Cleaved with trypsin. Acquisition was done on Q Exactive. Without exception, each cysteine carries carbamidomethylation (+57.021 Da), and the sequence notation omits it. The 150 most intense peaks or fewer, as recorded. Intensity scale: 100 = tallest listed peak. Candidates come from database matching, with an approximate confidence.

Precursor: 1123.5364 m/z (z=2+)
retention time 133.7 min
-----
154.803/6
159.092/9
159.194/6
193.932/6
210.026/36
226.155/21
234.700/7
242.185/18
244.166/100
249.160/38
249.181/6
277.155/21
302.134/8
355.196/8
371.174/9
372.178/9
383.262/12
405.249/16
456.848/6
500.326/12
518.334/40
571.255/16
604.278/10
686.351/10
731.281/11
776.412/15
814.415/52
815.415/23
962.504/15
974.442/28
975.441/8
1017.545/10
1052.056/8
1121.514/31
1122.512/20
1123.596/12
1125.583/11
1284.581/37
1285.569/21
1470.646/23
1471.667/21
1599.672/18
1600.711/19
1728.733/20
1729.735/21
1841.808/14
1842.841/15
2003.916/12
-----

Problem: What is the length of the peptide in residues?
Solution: Its length is 17 residues.

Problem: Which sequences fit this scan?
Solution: YLKLEEWYFCPLCAEPK
Confidence in the match: very high

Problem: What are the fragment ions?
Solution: 159.092 is imm(W) | 226.155 is y2-H2O | 242.185 is internal LK | 244.166 is y2 | 249.160 is a2 | 277.155 is b2 | 355.196 is y3-H2O | 371.174 is internal CPL | 372.178 is internal LEE | 405.249 is b3 | 500.326 is b4-H2O | 518.334 is b4 | 571.255 is internal PLCAE | 604.278 is y5 | 776.412 is b6 | 814.415 is y7 | 815.415 is y7 M+1 | 962.504 is b7 | 974.442 is y8 | 975.441 is y8 M+1 | 1121.514 is y9 | 1122.512 is y9 M+1 | 1125.583 is b8 | 1284.581 is y10 | 1470.646 is y11 | 1599.672 is y12 | 1728.733 is y13 | 1729.735 is y13 M+1 | 1841.808 is y14

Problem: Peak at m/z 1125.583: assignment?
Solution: For m/z 1125.583, the assignment is b8: the first 8 residues (YLKLEEWY), charge 1+.

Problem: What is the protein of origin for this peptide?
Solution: Uncharacterized protein (LtaPh_3421600, A0A640KXP7, Leishmania tarentolae), residues 51 to 67.

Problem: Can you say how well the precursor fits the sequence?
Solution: The theoretical m/z is 1123.5367, which gives an error of -0.2 ppm.

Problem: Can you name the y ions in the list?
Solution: y2, y5, y7, y8, y9, y10, y11, y12, y13 and y14.